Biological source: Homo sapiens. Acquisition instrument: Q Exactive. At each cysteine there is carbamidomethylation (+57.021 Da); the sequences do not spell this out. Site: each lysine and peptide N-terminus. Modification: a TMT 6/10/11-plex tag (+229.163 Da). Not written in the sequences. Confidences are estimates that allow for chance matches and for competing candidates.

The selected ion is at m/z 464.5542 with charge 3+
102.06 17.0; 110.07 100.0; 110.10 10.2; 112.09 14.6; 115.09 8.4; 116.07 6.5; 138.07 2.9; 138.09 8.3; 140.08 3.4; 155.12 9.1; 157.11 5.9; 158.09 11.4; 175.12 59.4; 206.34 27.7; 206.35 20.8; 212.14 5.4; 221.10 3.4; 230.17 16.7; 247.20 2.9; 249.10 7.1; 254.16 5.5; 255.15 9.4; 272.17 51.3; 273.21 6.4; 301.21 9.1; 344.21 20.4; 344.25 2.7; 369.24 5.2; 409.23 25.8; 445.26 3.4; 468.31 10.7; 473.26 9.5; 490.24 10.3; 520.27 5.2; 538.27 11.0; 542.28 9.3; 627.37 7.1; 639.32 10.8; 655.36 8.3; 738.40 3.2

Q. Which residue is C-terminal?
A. The residue is arginine (R).

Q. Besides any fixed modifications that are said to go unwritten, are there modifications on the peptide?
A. Yes. Reportable: phosphorylation on S3.

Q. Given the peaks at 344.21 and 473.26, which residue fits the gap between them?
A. The difference is 129.05, which corresponds to glutamate (E), residue mass 129.04.

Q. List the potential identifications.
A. NES(ph)LTEHPR
Certainty: 98%
Also possible: n/a

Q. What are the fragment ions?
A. immonium E at 102.06 | immonium H at 110.07 | immonium R-NH3 at 112.09 | y1-H2O at 157.11 | y1-NH3 at 158.09 | y1 at 175.12 | intact tag at 230.17 | y2-H2O at 254.16 | y2-NH3 at 255.15 | y2 at 272.17 | b1 at 344.21 | y3 at 409.23 | a2 at 445.26 | b2 at 473.26 | y4-H2O at 520.27 | y4 at 538.27 | b3-H3PO4 at 542.28 | y5 at 639.32 | b4-H3PO4 at 655.36